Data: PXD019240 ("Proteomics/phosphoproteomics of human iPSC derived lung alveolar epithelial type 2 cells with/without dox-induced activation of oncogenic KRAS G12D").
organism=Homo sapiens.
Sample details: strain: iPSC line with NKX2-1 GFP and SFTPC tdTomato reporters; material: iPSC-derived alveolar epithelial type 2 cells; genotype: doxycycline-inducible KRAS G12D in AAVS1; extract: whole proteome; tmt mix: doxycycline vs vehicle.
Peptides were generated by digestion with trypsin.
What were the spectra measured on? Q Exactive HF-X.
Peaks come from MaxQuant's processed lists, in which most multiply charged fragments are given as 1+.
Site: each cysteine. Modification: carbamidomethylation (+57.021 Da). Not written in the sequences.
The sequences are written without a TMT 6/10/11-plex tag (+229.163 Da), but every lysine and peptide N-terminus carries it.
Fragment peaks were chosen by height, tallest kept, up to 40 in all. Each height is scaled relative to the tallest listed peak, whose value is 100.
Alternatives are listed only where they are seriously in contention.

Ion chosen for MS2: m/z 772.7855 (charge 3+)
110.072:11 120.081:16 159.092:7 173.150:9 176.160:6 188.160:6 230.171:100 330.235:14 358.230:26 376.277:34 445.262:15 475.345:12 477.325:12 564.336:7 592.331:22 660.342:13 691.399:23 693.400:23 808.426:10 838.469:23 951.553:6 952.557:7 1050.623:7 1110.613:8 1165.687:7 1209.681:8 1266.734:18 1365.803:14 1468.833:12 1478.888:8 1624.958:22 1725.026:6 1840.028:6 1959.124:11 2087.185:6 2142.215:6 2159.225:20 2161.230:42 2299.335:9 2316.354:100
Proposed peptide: QSFVFIVTKDSETK, 0.99
Modified residues: only the fixed ones; Molecular formula: C98[13C]12H177N20[15N]3O30; Calculated monoisotopic mass: 2315.3345 Da; Matched intensity: 71%; Cleavages seen: 12 of 13; Species: Homo sapiens; Measured neutral mass: 2315.335 Da
Peak assignments: 120.081 is imm. F | 230.171 is whole tag | 330.235 is a1 | 358.230 is b1 | 376.277 is y1 | 445.262 is b2 | 477.325 is y2 | 564.336 is a3 | 592.331 is b3 | 691.399 is b4 | 693.400 is y4 | 808.426 is y5 | 838.469 is b5 | 951.553 is b6 | 1050.623 is b7 | 1165.687 is y6 | 1266.734 is y7 | 1365.803 is y8 | 1478.888 is y9 | 1725.026 is y11 | 1840.028 is b12 | 1959.124 is y13 | 2316.354 is prec